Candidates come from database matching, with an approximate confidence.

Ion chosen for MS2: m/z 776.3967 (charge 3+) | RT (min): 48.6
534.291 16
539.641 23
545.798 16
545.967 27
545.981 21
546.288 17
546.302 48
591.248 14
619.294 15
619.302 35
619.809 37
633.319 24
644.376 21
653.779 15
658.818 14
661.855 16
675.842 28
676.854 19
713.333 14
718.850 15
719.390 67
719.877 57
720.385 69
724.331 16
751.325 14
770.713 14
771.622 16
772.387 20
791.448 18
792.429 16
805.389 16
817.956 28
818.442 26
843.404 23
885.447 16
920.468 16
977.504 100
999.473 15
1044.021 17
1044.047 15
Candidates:
1. IQQVLHTC(cam)EQIGEFNLIER (highly likely)
Molecular formula: C101H163N29O32S
Calculated monoisotopic mass: 2326.1740 Da
Explained intensity: 28%
From protein: Uncharacterized protein (NEF87_004387, A0ABY6HZ00)
Order taken from the database: I1-Q10, N15-R19
Peak assignments:
534.291 16 none
539.641 23 none
545.798 16 y9 2+
545.967 27 none
545.981 21 none
546.288 17 none
546.302 48 none
591.248 14 none
619.294 15 none
619.302 35 b10 2+
619.809 37 b10 2+ 13C
633.319 24 none
644.376 21 y5
653.779 15 none
658.818 14 none
661.855 16 none
675.842 28 b11 2+
676.854 19 none
713.333 14 none
718.850 15 none
719.390 67 none
719.877 57 none
720.385 69 none
724.331 16 none
751.325 14 none
770.713 14 p-NH3 3+
771.622 16 none
772.387 20 none
791.448 18 y6
792.429 16 none
805.389 16 none
817.956 28 none
818.442 26 none
843.404 23 none
885.447 16 none
920.468 16 y7
977.504 100 y8
999.473 15 none
1044.021 17 none
1044.047 15 none

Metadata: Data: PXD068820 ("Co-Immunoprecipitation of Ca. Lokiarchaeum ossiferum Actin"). The biological material was derived from Candidatus Lokiarchaeum ossiferum. Conditions of this sample: material: formaldehyde-crosslinked cell lysate; treatment: anti-Lokiactin antibody pull-down; extract: immunoprecipitation, on-bead digest. Proteolysis was carried out with trypsin. Instrument of acquisition: timsTOF HT.